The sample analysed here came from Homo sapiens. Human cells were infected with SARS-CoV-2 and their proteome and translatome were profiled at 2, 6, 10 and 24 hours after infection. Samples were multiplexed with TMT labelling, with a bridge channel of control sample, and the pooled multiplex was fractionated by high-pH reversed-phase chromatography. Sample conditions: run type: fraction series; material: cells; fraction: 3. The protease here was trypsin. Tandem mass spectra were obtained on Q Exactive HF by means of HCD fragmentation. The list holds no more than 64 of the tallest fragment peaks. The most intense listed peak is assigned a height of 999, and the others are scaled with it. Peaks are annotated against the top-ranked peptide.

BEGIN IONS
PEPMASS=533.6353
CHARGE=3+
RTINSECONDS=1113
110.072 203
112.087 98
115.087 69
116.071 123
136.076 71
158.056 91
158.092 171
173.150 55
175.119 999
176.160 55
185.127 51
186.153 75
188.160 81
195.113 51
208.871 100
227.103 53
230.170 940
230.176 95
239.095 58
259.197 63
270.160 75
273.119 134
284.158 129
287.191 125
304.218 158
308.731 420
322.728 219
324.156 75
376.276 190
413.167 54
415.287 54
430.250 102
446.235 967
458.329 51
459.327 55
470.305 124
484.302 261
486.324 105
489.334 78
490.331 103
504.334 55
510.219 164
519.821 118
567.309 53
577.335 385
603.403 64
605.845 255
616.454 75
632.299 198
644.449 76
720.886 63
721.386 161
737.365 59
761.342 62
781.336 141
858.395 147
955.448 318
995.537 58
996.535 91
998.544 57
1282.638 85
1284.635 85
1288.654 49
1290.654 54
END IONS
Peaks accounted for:
mz,ion
175.119,y1 +R
195.113,y3^2 +VD
446.235,y4 +G
632.299,y6 +AD
761.342,y7 +E
858.395,y8 +P
955.448,y9 +P
287.191,b1 +(tmt)-G
644.449,b2 +K(tmt)
322.728,b2^2
484.302,b5^2 +PPE
519.821,b6^2 +A
577.335,b7^2 +D
605.845,b8^2 +G
158.092,y1-17
273.119,y2-17
259.197,a1
616.454,a2
227.103,int. PE
324.156,int. PPE
413.167,int. PEAD
510.219,int. PPEAD
112.087,imm R-17
230.170,intact tag
Best hit: (tmt)-GK(tmt)PPEADGVDR
How sure: 99%
Next best: none
Chemical formula: C63[13C]8H117N17[15N]2O22; Calculated monoisotopic mass: 1597.8830 Da; Precursor error: +0.7 ppm; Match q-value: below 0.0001; Source protein: Tight junction protein 1 (TJP1, Q07157); Position in protein: 1402-1412; Species: Homo sapiens; Measured neutral mass: 1597.884 Da